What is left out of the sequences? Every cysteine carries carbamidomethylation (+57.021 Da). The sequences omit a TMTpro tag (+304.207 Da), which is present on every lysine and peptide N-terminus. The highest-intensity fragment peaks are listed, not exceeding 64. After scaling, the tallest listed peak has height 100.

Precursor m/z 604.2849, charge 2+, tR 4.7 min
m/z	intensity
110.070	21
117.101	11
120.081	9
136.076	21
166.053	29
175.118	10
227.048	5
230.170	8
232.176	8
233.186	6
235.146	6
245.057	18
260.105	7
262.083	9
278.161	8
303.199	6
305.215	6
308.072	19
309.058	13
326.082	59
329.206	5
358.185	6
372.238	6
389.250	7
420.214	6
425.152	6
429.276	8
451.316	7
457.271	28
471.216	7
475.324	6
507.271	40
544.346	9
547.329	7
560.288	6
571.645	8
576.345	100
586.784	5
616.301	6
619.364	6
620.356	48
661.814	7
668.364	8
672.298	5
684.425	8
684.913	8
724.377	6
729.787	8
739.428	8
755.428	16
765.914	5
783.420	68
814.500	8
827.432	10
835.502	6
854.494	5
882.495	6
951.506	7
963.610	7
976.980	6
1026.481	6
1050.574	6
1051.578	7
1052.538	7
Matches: {"SDIYVCM[+15.9949]": "confident, 98%"}
Modified residues: oxidation on M7
Molecular formula: C45[13C]7H83N9[15N]2O17S2
Calculated monoisotopic mass: 1206.5585 Da
Termini: one end was not made by the enzyme
Residues the ladder does not order: S1-D2
Fragment assignments: 166.053 y1+ +M[+15.9949] | 326.082 y2+ +C | 425.152 y3+ +V | 507.271 b2+ +SD | 620.356 b3+ +I | 783.420 b4+ +Y | 882.495 b5+ +V | 262.083 y2-CH4SO+ | 308.072 y2-H2O+ | 755.428 a4+ | 854.494 a5+ | 136.076 imm Y | 305.215 intact tag

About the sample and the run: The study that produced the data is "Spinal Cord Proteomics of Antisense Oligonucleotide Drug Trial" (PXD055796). The sample analysed here came from Homo sapiens. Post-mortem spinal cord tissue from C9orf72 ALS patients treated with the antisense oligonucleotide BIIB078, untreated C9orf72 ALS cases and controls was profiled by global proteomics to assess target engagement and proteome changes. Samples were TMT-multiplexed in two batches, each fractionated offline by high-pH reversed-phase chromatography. Sample details: run type: fraction series; material: spinal cord tissue; extract: high-pH reversed-phase peptide fraction; fraction: 62. Digest: trypsin. Instrument and fragmentation method: Orbitrap Astral, HCD.